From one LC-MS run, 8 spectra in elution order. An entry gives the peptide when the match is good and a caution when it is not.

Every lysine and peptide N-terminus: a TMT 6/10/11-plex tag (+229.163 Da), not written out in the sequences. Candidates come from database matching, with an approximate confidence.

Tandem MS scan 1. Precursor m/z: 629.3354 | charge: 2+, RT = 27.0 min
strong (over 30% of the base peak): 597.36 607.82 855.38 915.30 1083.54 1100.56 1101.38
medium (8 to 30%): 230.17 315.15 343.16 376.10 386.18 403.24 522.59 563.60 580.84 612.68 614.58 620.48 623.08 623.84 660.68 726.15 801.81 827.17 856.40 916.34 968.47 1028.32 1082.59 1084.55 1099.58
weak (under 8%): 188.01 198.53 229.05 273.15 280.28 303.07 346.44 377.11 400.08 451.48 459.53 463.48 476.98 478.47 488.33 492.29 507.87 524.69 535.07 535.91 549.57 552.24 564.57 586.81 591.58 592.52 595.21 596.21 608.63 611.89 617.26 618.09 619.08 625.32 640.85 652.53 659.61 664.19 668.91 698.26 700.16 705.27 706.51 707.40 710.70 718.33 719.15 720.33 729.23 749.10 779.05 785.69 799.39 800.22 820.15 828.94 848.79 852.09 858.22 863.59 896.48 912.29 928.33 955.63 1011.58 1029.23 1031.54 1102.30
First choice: IGYYEIDR
Chance of being right: 0.80
Fragment matches:
y3 403.24
y7 915.30
b1 343.16
b2 400.08
b4 726.15
b5 855.38
b6 968.47
b7 1083.54
y3-NH3 386.18
a1 315.15
precursor-H2O^2 620.48
b5 iso1 856.40
y7 iso1 916.34
b7 iso1 1084.55

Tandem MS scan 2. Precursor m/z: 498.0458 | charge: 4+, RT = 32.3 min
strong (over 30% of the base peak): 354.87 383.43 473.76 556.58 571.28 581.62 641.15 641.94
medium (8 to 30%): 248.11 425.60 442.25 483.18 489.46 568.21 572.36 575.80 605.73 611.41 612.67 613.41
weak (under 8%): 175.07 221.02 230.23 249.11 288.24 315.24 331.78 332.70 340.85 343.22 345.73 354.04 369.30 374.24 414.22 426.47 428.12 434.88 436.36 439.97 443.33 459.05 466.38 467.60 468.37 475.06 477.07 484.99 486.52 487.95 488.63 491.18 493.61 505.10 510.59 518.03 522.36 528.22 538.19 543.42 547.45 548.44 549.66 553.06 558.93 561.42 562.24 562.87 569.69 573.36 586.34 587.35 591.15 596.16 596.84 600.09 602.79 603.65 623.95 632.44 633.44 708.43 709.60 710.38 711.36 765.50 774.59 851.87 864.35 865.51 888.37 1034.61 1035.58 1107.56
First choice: unidentified

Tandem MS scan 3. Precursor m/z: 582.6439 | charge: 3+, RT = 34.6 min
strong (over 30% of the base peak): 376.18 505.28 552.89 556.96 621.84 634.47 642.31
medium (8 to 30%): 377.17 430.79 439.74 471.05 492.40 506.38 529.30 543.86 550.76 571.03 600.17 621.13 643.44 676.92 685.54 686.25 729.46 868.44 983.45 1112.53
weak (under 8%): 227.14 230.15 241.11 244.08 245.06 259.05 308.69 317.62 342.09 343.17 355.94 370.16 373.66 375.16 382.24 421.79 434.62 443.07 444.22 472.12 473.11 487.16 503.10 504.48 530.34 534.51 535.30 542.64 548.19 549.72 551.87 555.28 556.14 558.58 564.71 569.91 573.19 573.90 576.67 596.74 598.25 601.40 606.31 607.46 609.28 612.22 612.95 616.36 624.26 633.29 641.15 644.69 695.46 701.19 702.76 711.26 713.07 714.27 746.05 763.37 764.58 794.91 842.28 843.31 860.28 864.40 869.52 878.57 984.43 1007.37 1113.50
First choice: none found

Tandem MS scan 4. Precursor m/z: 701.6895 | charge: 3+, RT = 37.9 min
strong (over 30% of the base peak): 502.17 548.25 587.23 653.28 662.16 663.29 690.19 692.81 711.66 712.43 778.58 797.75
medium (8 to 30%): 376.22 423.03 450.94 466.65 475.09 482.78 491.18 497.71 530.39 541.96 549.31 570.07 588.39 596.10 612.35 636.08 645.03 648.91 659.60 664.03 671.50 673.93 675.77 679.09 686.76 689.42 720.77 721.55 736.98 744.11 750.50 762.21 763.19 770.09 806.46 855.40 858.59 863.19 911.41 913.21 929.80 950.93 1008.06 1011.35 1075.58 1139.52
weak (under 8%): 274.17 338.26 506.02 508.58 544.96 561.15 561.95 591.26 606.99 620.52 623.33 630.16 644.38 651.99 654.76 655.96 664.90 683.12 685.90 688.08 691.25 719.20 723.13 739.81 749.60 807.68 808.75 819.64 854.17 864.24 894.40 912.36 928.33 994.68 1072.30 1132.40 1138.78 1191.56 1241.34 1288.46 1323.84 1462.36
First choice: not identified

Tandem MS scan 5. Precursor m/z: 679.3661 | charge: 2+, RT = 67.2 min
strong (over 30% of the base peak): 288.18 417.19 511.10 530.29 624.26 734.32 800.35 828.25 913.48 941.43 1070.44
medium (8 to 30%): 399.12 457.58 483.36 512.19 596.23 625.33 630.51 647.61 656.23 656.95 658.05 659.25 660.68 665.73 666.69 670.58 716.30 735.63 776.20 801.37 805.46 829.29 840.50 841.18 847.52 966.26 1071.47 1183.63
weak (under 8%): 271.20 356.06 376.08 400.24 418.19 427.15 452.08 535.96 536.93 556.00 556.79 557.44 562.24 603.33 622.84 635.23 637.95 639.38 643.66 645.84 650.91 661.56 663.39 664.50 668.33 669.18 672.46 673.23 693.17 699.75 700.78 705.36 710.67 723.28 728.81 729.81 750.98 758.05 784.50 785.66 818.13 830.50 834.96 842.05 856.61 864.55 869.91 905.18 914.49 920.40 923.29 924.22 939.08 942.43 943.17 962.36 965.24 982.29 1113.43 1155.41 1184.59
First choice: no confident match

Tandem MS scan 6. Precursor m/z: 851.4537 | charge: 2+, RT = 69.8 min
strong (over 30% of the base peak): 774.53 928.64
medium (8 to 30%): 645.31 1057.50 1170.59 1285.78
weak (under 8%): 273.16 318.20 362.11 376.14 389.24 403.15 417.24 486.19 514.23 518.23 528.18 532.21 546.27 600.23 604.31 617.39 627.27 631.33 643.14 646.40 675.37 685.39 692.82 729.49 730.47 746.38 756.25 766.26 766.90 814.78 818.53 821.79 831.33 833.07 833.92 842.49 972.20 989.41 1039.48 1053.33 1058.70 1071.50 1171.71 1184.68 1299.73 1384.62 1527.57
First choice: unknown

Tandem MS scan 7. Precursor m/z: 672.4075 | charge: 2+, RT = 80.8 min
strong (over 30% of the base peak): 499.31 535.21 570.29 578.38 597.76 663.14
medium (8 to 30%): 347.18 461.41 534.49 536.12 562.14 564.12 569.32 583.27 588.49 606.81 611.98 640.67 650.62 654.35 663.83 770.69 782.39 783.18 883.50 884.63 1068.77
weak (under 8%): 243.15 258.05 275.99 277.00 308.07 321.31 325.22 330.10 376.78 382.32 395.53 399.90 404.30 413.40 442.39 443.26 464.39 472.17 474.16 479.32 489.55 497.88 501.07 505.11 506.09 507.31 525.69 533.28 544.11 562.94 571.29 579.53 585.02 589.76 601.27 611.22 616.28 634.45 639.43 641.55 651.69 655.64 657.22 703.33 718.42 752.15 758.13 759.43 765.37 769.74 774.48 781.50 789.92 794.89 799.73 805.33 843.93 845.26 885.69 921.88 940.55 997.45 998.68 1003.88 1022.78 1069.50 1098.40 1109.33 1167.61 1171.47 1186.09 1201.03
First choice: unassigned

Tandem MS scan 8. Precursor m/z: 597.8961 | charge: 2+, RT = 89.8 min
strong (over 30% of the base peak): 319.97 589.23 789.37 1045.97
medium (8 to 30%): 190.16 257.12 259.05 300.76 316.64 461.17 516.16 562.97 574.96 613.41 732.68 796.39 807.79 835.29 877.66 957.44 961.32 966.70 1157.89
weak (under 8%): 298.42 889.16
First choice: unknown

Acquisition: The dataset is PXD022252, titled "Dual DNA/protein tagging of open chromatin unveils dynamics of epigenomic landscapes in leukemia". Origin (species): Homo sapiens. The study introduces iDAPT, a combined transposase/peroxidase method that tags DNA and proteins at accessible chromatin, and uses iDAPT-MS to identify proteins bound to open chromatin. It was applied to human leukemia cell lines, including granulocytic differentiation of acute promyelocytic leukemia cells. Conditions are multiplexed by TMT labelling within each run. Sample conditions: material: nuclear lysate; extract: streptavidin enrichment of biotin-tagged chromatin proteins. Peptides were generated by digestion with trypsin. The peptide ions were fragmented by CID; the mass spectrometer was LTQ Orbitrap. Fragment m/z values are accurate only to about 0.5.